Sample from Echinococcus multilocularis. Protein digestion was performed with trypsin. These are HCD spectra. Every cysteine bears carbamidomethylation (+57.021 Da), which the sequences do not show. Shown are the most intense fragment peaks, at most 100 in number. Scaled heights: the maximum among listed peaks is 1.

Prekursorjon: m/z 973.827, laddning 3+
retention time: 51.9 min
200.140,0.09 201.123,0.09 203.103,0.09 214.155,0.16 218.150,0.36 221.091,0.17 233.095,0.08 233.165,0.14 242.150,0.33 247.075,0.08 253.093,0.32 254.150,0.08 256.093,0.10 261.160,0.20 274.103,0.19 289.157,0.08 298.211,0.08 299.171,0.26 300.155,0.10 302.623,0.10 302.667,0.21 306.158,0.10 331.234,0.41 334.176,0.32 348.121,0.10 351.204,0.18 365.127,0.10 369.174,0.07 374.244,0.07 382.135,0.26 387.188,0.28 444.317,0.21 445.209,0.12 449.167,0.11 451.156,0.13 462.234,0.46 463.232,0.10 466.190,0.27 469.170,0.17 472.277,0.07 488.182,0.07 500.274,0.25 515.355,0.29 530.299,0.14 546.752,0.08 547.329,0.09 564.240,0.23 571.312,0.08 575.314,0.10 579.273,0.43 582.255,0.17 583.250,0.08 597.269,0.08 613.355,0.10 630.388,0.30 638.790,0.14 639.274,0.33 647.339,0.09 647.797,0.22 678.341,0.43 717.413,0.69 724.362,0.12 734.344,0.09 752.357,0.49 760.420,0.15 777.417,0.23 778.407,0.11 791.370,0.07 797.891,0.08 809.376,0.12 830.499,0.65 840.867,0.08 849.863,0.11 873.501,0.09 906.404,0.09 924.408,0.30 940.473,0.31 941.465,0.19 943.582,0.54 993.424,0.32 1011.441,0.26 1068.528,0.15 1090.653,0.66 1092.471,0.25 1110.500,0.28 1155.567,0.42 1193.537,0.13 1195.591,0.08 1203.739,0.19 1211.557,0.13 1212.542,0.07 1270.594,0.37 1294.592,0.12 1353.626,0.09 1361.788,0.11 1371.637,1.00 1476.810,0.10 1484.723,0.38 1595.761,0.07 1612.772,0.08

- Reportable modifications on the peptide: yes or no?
  Nope.

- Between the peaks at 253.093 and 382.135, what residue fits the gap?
  Difference 129.042, in line with glutamate (E) (residue mass 129.043).

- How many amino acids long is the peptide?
  Length: 28 residues.

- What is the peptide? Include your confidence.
  DHESLGLGDSVTTMDGTLFLLSDALLAK (almost certain, 99%)

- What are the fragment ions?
  y2-H2O (200.140) | y2-NH3 (201.123) | internal-TT (203.103) | y2 (218.150) | internal-TM (233.095) | internal-LF-CO (233.165) | internal-MD (247.075) | b2 (253.093) | internal-DGT-H2O (256.093) | internal-LF (261.160) | internal-DGT (274.103) | internal-ALL (298.211) | internal-DAL (300.155) | y3 (331.234) | internal-TMD (348.121) | internal-LFL (374.244) | b3 (382.135) | internal-ESLG (387.188) | y4 (444.317) | internal-TTMD (449.167) | b4-H2O (451.156) | b4 (469.170) | y5 (515.355) | b11-H2O^2 (546.752) | b5-H2O (564.240) | b5 (582.255) | b12-H2O^2 (597.269) | y6-NH3 (613.355) | y6 (630.388) | b6 (639.274) | b13-H2O^2 (647.797) | y7 (717.413) | a7 (724.362) | b7-H2O (734.344) | b7 (752.357) | b8-H2O (791.370) | b8 (809.376) | y8 (830.499) | b17-H2O^2 (849.863) | b9-H2O (906.404) | b9 (924.408) | y9 (943.582) | b10-H2O (993.424) | b10 (1011.441) | y10 (1090.653) | b11 (1110.500) | b12-H2O (1193.537) | y11 (1203.739) | b12 (1211.557) | b13-H2O (1294.592) | y13 (1361.788) | y14 (1476.810)
Probable co-eluting peptide: YGIQITDSQYVVLCMR, 2+, precursor 973.48. Ions: b2 (221.091) | y2 (306.158) | b3 (334.176) | b4 (462.234) | y3 (466.190) | y4 (579.273) | y5 (678.341) | y7 (940.473) | y8 (1068.528) | y9 (1155.567) | y10 (1270.594) | y11 (1371.637) | y12 (1484.723)